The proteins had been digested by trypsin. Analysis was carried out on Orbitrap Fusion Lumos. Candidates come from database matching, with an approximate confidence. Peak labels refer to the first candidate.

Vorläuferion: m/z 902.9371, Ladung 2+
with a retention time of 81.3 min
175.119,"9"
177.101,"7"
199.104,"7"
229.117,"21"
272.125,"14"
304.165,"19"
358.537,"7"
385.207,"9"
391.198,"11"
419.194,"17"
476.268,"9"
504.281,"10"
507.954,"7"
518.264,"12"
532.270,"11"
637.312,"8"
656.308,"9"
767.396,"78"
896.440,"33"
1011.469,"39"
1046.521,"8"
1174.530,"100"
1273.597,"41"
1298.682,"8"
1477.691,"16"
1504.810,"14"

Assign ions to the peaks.
175.12 → y1 +R
476.27 → y4 +AVM
767.40 → y7 +PGH
896.44 → y8 +E
1011.47 → y9 +D
1174.53 → y10 +Y
1273.60 → y11 +V
1477.69 → y13 +GF
229.12 → b2 +ID
385.21 → b4 +VG
532.27 → b5 +F
656.31 → b12-18^2+
504.28 → a5
272.13 → int DVG
304.17 → int VGF
419.19 → int DVGF

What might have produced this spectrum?
  IDVGFVYDEPGHAVMR	0.99

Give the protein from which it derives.
Myoferlin (MYOF, Q9NZM1), residues 282 to 297.